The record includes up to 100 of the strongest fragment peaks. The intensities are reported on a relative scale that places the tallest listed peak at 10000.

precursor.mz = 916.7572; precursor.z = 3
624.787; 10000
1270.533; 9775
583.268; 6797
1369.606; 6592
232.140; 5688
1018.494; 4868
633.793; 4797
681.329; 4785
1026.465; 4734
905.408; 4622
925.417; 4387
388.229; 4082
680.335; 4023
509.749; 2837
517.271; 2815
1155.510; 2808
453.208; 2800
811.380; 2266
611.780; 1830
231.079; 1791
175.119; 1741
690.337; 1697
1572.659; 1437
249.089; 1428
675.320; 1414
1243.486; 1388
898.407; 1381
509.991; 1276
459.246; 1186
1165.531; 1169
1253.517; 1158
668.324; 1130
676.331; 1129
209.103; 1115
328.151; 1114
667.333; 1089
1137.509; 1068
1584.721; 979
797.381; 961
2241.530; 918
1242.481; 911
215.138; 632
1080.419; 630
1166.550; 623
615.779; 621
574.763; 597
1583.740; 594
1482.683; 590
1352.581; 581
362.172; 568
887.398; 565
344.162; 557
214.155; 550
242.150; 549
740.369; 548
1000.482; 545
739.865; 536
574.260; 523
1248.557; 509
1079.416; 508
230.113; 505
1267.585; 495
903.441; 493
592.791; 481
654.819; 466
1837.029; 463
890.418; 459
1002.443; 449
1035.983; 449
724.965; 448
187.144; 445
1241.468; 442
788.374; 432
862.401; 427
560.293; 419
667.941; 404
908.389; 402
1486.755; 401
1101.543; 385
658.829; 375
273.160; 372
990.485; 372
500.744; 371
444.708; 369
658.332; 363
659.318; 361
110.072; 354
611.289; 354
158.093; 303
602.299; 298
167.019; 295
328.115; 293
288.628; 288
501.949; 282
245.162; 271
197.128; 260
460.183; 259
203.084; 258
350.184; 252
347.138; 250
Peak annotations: 110.072: immonium H, 158.093: y1-17, 175.119: y1, 187.144: int LT-28, 197.128: int LT-18, 209.103: b2, 215.138: int LT, 231.079: int M[+15.9949]T-18, 232.140: y2, 249.089: int M[+15.9949]T, 328.151: b3-18, 344.162: int IM[+15.9949]T-18, 347.138: int TNM, 362.172: int IM[+15.9949]T, 388.229: y4, 453.208: b8^2+, 459.246: b4, 500.744: b9-18^2+, 509.749: b9^2+, 517.271: y5, 560.293: b5, 574.260: b10-18^2+, 574.763: b10-18^2+ isotope, 583.268: b10^2+, 624.787: b11-18^2+, 633.793: b11^2+, 675.320: b6, 680.335: y6, 681.329: b12-18^2+, 690.337: b12^2+, 739.865: b13^2+, 740.369: b13^2+ isotope, 788.374: b14-18^2+, 797.381: b14^2+, 811.380: y7, 887.398: b8-18, 905.408: b8, 908.389: y8-17, 925.417: y8, 1000.482: b9-18, 1018.494: b9, 1026.465: y9, 1155.510: y10, 1165.531: b10, 1248.557: b11-18, 1253.517: y11-17, 1270.533: y11, 1352.581: y12-17, 1369.606: y12, 1482.683: y13, 1583.740: y14
Leading candidate: HAHLTDTEIM[+15.9949]TLVDETNMYEGVGR, probability 0.99
Mods: oxidation on M10; Monoisotopic mass: 2747.2531 Da; Error: -1.2 ppm; Share of listed intensity explained: 79%; From protein: Prefoldin subunit 1 (PFDN1, O60925); Protein positions: 43-66; Species: Homo sapiens; Neutral mass: 2747.250 Da

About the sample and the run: Species of origin: Homo sapiens. The protein sample was treated with trypsin for digestion. Spectra were acquired by HCD fragmentation.